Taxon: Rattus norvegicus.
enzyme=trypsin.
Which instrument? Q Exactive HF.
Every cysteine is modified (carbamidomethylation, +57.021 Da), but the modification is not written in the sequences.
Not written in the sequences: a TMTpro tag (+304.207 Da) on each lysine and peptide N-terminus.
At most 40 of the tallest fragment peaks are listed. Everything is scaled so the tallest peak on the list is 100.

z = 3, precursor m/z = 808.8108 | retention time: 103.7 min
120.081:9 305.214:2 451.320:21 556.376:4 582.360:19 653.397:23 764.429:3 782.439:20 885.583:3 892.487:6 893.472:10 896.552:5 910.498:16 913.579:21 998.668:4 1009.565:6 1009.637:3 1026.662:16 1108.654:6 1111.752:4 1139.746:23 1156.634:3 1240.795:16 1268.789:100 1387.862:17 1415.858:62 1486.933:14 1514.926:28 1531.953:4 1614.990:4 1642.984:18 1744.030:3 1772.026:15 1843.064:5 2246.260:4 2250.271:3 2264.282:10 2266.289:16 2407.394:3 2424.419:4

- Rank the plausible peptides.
  * RLPLEILEFVQEAMK	0.99

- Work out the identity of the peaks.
  immonium F at 120.081; whole tag at 305.214; y1 at 451.320; y2 at 582.360; y3 at 653.397; y4-H2O at 764.429; y4 at 782.439; a5 at 885.583; y5-H2O at 892.487; y5-NH3 at 893.472; b5-NH3 at 896.552; y5 at 910.498; b5 at 913.579; a6 at 998.668; y6 at 1009.565; b6-NH3 at 1009.637; b6 at 1026.662; a7 at 1111.752; b7 at 1139.746; y7 at 1156.634; a8 at 1240.795; b8 at 1268.789; a9 at 1387.862; b9 at 1415.858; a10 at 1486.933; b10 at 1514.926; a11 at 1614.990; b11 at 1642.984; a12 at 1744.030; b12 at 1772.026; b13 at 1843.064; prec at 2424.419

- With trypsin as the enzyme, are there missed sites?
  1 missed, following R1.